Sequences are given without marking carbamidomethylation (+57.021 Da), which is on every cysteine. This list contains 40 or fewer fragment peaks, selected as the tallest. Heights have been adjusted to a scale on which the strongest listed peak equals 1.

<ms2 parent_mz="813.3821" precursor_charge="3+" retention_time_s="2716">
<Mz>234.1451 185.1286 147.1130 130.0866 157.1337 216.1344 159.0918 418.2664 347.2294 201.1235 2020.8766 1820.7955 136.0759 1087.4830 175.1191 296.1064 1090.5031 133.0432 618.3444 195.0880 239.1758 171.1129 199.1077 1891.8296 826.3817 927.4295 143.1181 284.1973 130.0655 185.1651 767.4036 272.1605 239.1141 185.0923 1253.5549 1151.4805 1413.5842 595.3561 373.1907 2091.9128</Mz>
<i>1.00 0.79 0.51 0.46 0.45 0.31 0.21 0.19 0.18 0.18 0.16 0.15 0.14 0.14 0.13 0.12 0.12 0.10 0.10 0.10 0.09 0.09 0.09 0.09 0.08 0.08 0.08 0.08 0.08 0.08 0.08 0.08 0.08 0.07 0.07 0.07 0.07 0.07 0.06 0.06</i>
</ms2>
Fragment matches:
ion	m/z
y2	234.1451
b2	185.1286
y1	147.1130
y1-NH3	130.0866
a2	157.1337
y2-H2O	216.1344
Imm-W	159.0918
y4	418.2664
y3	347.2294
y4-NH3^2+	201.1235
b19	2020.8766
b17	1820.7955
Imm-C(cam)	133.0432
y6	618.3444
int. HG	195.0880
int. AV	171.1129
b18	1891.8296
int. AV-CO	143.1181
b3	284.1973
b8	767.4036
int. AVT	272.1605
int. TH	239.1141
int. SP	185.0923
int. CLV	373.1907
b20	2091.9128
Best match: LAVTTHGSPCLVWASSDAEALSK with a calcium ion in place of two protons (+37.947 Da) (unlocalised) (confidence 0.40)
Measured neutral mass: 2437.124 Da

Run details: Organism(s): Equus caballus. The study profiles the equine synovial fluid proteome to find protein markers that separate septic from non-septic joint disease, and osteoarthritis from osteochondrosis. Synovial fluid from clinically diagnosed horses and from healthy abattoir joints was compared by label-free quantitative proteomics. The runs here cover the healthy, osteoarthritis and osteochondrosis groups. Experimental condition: material: synovial fluid; health: osteoarthritis; extract: ProteoMiner low-abundance protein enrichment, on-bead tryptic digest. Digested with trypsin. Analysis was carried out on Q Exactive.